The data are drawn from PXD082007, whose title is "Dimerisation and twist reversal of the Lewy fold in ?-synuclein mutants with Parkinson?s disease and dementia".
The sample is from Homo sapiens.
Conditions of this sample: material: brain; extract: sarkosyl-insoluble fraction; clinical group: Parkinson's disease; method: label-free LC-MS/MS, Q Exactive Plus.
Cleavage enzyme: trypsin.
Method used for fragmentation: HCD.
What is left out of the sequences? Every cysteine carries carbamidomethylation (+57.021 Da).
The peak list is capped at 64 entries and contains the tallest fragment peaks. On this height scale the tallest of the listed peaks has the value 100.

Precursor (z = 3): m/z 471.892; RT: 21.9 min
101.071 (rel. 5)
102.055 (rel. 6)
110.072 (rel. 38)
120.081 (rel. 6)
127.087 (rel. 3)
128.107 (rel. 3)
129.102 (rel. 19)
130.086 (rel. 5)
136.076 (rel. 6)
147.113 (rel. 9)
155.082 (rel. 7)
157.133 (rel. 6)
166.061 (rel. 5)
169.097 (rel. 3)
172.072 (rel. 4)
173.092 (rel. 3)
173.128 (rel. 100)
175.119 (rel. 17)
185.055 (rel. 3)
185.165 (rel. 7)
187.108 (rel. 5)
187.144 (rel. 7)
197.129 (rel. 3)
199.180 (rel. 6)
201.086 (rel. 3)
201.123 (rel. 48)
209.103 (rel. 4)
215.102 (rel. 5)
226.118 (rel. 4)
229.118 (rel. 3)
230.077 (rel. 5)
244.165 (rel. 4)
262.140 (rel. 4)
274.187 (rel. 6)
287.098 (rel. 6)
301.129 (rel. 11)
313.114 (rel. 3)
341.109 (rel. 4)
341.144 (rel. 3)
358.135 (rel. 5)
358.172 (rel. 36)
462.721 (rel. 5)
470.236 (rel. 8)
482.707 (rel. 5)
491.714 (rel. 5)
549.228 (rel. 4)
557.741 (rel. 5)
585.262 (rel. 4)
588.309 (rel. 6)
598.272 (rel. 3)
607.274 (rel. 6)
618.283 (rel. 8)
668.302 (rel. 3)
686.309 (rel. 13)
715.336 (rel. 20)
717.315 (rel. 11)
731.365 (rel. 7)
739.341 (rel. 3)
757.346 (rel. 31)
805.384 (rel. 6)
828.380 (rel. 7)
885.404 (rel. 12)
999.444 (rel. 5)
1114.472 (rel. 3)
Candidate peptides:
#1 SLVDNGAATDHADK	firm, 99%
Modifications: none | Share of listed intensity explained: 62% | Cleavages seen: 11 of 13 | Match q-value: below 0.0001 | Source protein: Protein TANC2 (TANC2, Q9HCD6) | Location: 1151-1164 | Order not shown by the fragments: S1-L2, H11-A12
Assigned peaks: 110.072 (Imm-H), 129.102 (y1-H2O), 130.086 (y1-NH3), 147.113 (y1), 155.082 (int. AT-H2O), 172.072 (int. NG), 173.092 (int. AT), 173.128 (a2), 187.108 (int. VD-CO), 201.123 (b2), 209.103 (int. HA), 215.102 (int. VD), 230.077 (int. DN), 262.140 (y2), 287.098 (int. DNG), 358.135 (int. DNGA), 470.236 (y4), 491.714 (y10-NH3^2), 549.228 (y11-NH3^2), 557.741 (y11^2), 585.262 (y5), 598.272 (y12-H2O^2), 607.274 (y12^2), 668.302 (y6-H2O), 686.309 (y6), 739.341 (y7-H2O), 757.346 (y7), 828.380 (y8), 885.404 (y9), 999.444 (y10), 1114.472 (y11)